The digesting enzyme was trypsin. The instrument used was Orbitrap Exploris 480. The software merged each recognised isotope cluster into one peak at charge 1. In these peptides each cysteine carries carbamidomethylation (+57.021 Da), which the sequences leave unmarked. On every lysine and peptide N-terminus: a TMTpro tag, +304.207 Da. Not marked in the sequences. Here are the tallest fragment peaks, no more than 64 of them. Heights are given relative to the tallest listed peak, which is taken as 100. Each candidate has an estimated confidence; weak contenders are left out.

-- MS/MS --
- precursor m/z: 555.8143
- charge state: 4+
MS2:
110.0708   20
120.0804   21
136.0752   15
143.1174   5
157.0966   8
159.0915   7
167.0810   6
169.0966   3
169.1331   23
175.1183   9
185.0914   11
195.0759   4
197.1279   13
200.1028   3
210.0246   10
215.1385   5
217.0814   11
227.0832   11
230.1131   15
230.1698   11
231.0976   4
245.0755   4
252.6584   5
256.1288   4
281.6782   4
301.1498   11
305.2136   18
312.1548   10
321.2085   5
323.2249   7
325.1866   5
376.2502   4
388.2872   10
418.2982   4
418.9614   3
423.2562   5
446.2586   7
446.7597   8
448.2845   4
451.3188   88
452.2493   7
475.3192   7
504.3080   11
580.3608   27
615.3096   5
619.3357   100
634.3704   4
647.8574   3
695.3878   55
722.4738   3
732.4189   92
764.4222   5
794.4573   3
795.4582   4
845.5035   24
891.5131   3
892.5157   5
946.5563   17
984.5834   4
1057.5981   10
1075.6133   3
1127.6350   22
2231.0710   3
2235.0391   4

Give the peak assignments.
451.32 y1 +K
580.36 y2 +E
695.39 y3 +D
794.46 y4 +V
891.51 y5 +P
446.26 y5 2+
376.25 b1 +A
504.31 b2 +Q
619.34 b3 +D
732.42 b4 +L
845.50 b5 +L
946.56 b6 +T
281.68 y2-H2O 2+
1127.64 b8-H2O
157.10 internal-PS-CO
167.08 internal-PS-H2O
169.10 internal-AP
169.13 internal-PV-CO
185.09 internal-PS
197.13 internal-PV
200.10 internal-QA
215.14 internal-LT
217.08 internal-DE-CO
230.11 internal-TQ
245.08 internal-DE
256.13 internal-APS
301.15 internal-TQA
312.15 internal-PVD
305.21 cleaved tag
446.76 y5 2+ 13C

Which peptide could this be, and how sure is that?
AQDLLTQAPSPVDEK (prob. 99%)

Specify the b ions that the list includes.
b1, b2, b3, b4, b5 and b6.